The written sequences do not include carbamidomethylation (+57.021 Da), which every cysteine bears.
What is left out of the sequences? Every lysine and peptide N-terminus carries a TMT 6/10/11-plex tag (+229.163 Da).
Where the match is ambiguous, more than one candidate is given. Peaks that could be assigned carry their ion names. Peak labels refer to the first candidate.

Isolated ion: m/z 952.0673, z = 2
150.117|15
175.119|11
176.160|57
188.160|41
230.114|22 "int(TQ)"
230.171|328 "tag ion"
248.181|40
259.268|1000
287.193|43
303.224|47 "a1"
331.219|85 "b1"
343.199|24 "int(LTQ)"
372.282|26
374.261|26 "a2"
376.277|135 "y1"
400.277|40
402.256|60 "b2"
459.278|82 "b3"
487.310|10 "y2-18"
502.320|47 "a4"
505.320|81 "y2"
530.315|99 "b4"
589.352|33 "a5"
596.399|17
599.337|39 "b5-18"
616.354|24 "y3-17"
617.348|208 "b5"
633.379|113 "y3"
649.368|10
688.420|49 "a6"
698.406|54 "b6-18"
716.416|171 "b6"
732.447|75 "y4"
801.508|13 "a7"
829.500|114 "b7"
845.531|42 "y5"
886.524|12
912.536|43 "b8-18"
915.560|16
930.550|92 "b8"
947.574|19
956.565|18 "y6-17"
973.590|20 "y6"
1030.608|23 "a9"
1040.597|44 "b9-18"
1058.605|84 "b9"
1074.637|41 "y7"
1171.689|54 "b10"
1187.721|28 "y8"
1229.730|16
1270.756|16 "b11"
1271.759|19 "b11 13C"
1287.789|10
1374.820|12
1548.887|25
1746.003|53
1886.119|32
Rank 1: TAGASVLTQLVQEK (99%)
Modifications: only the fixed ones
Elemental formula: C78[13C]8H149N19[15N]2O26
Intensity explained: 62%
Bonds covered: 13 of 13
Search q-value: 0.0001
Species: Bacillus subtilis
Measured neutral mass: 1902.120 Da
Order not shown by the fragments: none

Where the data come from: The sample was taken from Bacillus subtilis PY79. Sample details: strain: PY79; material: mature spores; extract: high pH reversed-phase peptide fraction; fraction: 6. Enzyme used for proteolysis: trypsin. The mass spectrometer used for acquisition was Orbitrap Fusion.